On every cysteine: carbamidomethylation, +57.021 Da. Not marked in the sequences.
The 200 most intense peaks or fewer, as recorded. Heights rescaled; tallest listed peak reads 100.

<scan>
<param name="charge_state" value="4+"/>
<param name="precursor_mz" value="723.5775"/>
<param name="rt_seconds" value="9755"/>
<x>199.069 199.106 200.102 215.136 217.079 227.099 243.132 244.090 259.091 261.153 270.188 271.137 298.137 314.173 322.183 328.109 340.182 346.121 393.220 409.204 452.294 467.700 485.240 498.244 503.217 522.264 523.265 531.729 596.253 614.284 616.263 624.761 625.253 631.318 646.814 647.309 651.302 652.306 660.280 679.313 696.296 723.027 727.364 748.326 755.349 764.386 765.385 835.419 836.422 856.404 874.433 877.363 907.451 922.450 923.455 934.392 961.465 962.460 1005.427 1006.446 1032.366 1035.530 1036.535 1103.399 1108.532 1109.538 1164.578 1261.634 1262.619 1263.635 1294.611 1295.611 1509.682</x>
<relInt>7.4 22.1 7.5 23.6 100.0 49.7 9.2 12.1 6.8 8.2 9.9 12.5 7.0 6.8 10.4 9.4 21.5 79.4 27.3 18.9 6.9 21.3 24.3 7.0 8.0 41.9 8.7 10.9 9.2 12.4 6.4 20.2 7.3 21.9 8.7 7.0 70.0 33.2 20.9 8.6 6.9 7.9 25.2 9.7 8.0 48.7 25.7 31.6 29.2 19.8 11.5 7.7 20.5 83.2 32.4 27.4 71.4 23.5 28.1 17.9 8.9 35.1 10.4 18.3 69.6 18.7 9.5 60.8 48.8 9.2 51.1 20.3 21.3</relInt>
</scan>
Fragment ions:
| m/z | ion |
|---|---|
| 199.106 | internal-PE-CO |
| 200.102 | internal-GAA |
| 215.136 | internal-LE-CO |
| 227.099 | internal-PE |
| 243.132 | internal-LE |
| 244.090 | internal-GEG |
| 259.091 | internal-EE |
| 270.188 | b2 |
| 271.137 | internal-GAAA |
| 298.137 | internal-APE |
| 322.183 | y2 |
| 340.182 | internal-PEL |
| 393.220 | y3 |
| 409.204 | y7-H2O++ |
| 452.294 | b4-H3PO4 |
| 467.700 | b8-H3PO4++ |
| 503.217 | b9-H3PO4++ |
| 522.264 | y4 |
| 523.265 | y4 isotope |
| 531.729 | b10-H3PO4++ |
| 596.253 | b11-H3PO4++ |
| 624.761 | b12-H3PO4++ |
| 631.318 | y11++ |
| 651.302 | y5 |
| 652.306 | y5 isotope |
| 660.280 | b13-H3PO4++ |
| 679.313 | b5 |
| 748.326 | b6-H3PO4 |
| 764.386 | y6 |
| 765.385 | y6 isotope |
| 835.419 | y7 |
| 836.422 | y7 isotope |
| 877.363 | b7-H3PO4 |
| 922.450 | y8 |
| 923.455 | y8 isotope |
| 934.392 | b8-H3PO4 |
| 1005.427 | b9-H3PO4 |
| 1032.366 | b8 |
| 1035.530 | y9 |
| 1036.535 | y9 isotope |
| 1103.399 | b9 |
| 1164.578 | y10 |
| 1261.634 | y11 |
Leading candidate: RLS(ph)LES(ph)EGAGEGAAAAPELSALEEAFR 99%
Formula: C116H189N33O49P2 | Monoisotopic mass: 2890.2787 Da | Precursor mass error: +0.8 ppm | Matched intensity: 57% | Bond coverage: 14 of 26 | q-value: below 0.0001 | Order taken from the database: R1-L2, S3-E5, S6-G8, G10-A16, F26-R27

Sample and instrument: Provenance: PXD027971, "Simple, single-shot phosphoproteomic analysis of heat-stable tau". Species in the dataset: Macaca mulatta and Rattus norvegicus. Sample conditions: material: dorsolateral prefrontal cortex; time: 15.5 years of age; age group: young; extract: heat-stable fraction, TiO2 phosphopeptide enrichment. Digestion: trypsin. Tandem mass spectra were obtained on Q Exactive.